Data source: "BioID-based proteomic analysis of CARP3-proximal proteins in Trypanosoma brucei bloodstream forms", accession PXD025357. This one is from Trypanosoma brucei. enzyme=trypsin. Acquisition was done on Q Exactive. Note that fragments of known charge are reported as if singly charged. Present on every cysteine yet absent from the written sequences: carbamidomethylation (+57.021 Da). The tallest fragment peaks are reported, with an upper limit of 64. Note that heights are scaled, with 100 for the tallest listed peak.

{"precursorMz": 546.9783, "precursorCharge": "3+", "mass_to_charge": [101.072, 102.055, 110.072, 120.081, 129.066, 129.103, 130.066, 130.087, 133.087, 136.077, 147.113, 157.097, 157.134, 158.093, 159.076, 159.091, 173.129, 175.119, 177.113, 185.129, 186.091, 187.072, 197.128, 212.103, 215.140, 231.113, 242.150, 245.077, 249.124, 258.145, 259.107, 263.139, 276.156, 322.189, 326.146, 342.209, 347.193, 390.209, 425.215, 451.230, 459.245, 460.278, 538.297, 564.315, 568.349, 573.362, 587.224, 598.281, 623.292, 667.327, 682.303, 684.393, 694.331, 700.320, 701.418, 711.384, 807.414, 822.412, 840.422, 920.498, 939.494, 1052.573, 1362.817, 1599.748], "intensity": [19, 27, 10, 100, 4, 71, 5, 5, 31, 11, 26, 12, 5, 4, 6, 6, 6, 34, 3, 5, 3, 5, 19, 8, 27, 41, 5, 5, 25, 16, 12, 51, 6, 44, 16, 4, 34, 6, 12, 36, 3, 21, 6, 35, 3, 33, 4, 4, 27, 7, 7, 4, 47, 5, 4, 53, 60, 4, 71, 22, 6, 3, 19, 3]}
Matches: {"EFGGLHALLQLIAEK": "99%"}
Theoretical neutral mass: 1637.9141 Da
Precursor error: -0.6 ppm
Intensity explained: 53%
Taxon: Trypanosoma brucei
Order taken from the database: E1-F2, G3-L5, H6-L9
Ion assignments: 120.081: F immonium; 129.103: y1-H2O; 807.414: b8-H2O; 694.331: b7-H2O; 322.189: int(LHA); 347.193: y3; 573.362: y5; 623.292: b6-H2O; 102.055: a1; 147.113: y1; 249.124: a2; 920.498: b9-H2O; 460.278: y4; 101.072: Q immonium; 1362.817: y13; 258.145: y2-H2O; 259.107: b2-H2O; 110.072: H immonium; 276.156: y2; 185.129: int(AL); 242.150: int(LQ); 157.134: int(AL-CO); 130.087: y1-NH3; 684.393: y6-NH3; 701.418: y6; 342.209: y6-H2O²⁺; 568.349: y10²⁺